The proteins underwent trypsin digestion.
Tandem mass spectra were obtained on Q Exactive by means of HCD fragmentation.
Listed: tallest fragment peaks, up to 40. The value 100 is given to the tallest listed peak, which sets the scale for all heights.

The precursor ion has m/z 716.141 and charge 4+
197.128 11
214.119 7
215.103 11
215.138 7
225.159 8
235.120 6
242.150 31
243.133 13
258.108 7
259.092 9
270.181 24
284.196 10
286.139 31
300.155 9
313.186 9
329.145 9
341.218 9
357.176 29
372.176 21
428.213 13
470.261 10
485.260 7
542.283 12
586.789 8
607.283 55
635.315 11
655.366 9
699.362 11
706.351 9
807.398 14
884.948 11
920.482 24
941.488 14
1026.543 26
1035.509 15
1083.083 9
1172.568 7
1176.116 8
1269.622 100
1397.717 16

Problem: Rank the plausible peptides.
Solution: AVVAAVDALGLLEEIKPHDLTVPYGDR
Match confidence: 0.99

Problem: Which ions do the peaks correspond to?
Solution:
y(5)	607.283
y(6)	706.351
y(7)	807.398
y(8)	920.482
y(9)	1035.509
y(10)	1172.568
y(10) 2+	586.789
y(11)	1269.622
y(11) 2+	635.315
y(12)	1397.717
y(12) 2+	699.362
y(15) 2+	884.948
y(16) 2+	941.488
y(18) 2+	1026.543
y(19) 2+	1083.083
y(21) 2+	1176.116
b(3)	270.181
b(4)	341.218
int. VP	197.128
int. VD	215.103
int. LT	215.138
int. PH	235.120
int. VAA	242.150
int. LE	243.133
int. EE	259.092
int. LGL	284.196
int. AVD	286.139
int. DAL	300.155
int. AAVD	357.176
int. LEE	372.176
int. LLEE	485.260

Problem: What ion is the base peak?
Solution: Assignment for m/z 1269.622: y(11), i.e. the last 11 residues (PHDLTVPYGDR), charge 1+.

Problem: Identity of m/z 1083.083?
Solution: The peak at m/z 1083.083 is assigned to y(19) 2+, which represents the last 19 residues (LGLLEEIKPHDLTVPYGDR), charge 2+.

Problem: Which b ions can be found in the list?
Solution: b3 and b4.